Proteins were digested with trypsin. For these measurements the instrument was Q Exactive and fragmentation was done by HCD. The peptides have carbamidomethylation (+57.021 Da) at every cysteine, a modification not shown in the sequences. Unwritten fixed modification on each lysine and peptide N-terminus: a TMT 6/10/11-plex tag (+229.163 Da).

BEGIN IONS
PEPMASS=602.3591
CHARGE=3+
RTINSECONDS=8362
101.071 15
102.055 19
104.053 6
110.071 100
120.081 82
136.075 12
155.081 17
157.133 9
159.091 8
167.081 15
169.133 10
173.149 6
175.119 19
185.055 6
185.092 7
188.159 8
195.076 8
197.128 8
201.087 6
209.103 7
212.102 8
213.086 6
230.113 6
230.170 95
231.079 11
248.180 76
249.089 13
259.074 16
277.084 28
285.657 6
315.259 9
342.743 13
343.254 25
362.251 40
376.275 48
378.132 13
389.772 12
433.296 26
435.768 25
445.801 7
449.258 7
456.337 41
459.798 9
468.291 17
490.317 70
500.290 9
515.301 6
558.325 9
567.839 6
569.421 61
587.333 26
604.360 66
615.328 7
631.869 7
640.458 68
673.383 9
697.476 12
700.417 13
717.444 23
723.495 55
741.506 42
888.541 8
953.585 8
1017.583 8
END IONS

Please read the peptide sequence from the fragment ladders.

The precursor at m/z 602.3591 with charge 3+ has a neutral mass of 1804.055 Da.

Here is the y series, read from the C-terminus and starting from water plus a proton (19.018):
y1 376.275: +357.257 = K(+229.16)
y2 433.296: +57.021 = G
y3 490.317: +57.021 = G
y4 604.360: +114.043 = N
y5 717.444: +113.084 = L/I
The whole peptide (MH+) lies 1087.62 above the last y ion, matching a gap, not read here

b-ion ladder, read starting at the N-terminus, from a single proton (1.007):
b1 343.254: +342.247 = L/I with the terminal +229.16
b2 456.337: +113.083 = L/I
b3 569.421: +113.084 = L/I
b4 640.458: +71.037 = A
b5 741.506: +101.048 = T
b6 888.541: +147.035 = M(+15.99)
b7 1017.583: +129.042 = E

Given the precursor mass, the b ion at 1017.583 and the y ion at 717.444 break bonds that are 71.04 apart: A

LLLATM[+15.9949]EALNGGK is the matched peptide, and its calculated mass is 1804.053 Da. Caveat: nothing in these steps tells L from I.

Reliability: confident, 99%
Matched peaks: 230.170 = cleaved tag; 490.317 = y3+; 640.458 = b4+; 604.360 = y4+; 569.421 = b3+; 723.495 = b5-H2O+; 376.275 = y1+; 741.506 = b5+; 456.337 = b2+; 277.084 = int(M[+15.9949]E); 587.333 = y4-NH3+; 433.296 = y2+; 343.254 = b1+; 717.444 = y5+; 102.055 = immonium E; 259.074 = int(M[+15.9949]E-H2O); 700.417 = y5-NH3+; 378.132 = int(TM[+15.9949]E); 249.089 = int(TM[+15.9949]); 231.079 = int(TM[+15.9949]-H2O); 315.259 = a1+; 1017.583 = b7+; 953.585 = b7-CH4SO+; 888.541 = b6+; 104.053 = immonium M; 201.087 = int(EA)